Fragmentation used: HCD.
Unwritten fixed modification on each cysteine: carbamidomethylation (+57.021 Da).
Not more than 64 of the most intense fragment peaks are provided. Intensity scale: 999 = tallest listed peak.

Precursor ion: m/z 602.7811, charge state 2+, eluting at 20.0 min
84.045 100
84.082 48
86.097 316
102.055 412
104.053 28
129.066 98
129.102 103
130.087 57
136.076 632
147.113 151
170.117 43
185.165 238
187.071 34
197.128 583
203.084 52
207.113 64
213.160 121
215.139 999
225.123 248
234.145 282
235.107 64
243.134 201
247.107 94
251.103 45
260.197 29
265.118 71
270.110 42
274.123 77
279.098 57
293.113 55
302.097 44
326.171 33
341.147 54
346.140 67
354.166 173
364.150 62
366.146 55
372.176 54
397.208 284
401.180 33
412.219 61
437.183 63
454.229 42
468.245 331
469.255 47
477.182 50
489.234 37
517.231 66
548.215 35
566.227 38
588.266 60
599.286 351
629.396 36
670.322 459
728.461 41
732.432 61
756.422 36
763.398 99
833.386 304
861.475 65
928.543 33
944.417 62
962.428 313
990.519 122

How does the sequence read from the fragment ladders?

Converting the precursor at m/z 602.7811 (2+) to neutral mass gives 1203.548 Da.

The y-ion series, read from the C-terminus, with a start of 19.018 (water plus a proton):
y1 147.113: +128.095 = K
y2 234.145: +87.032 = S
y3 397.208: +163.063 = Y
y4 468.245: +71.037 = A
y5 599.286: +131.041 = M
y6 670.322: +71.036 = A
y7 833.386: +163.064 = Y
y8 962.428: +129.042 = E
MH+ minus the last y ion: 242.13 = a mass that would fit E + L/I, or K + N

The b series goes from the N-terminus, and its starting value is a proton (1.007):
b2 243.134: +242.127 = a mass that would fit E + L/I, or K + N
b3 372.176: +129.042 = E

Together the steps give (242.127 Da)EYAMAYSK, with each open stretch written as its mass.

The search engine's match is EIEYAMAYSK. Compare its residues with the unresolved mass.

The gap of 242.127 is EI, calculated 242.127.
Whole peptide: calculated 1203.548 Da, measured 1203.548.

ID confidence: 0.99
Annotated peaks: 84.045: immonium E-H2O; 84.082: immonium K-NH3; 86.097: immonium L/I; 102.055: a1; 104.053: immonium M; 129.102: y1-H2O; 130.087: y1-NH3; 136.076: immonium Y; 147.113: y1; 203.084: int. AM; 207.113: int. YA-CO; 215.139: a2; 225.123: b2-H2O; 234.145: y2; 235.107: int. YA; 243.134: b2; 251.103: int. YS; 265.118: int. EY-CO; 274.123: int. AMA; 293.113: int. EY; 346.140: int. EYA-H2O; 354.166: b3-H2O; 364.150: int. EYA; 366.146: int. YAM; 372.176: b3; 397.208: y3; 437.183: int. YAMA; 468.245: y4; 517.231: b4-H2O; 588.266: b5-H2O; 599.286: y5; 670.322: y6; 833.386: y7; 944.417: y8-H2O; 962.428: y8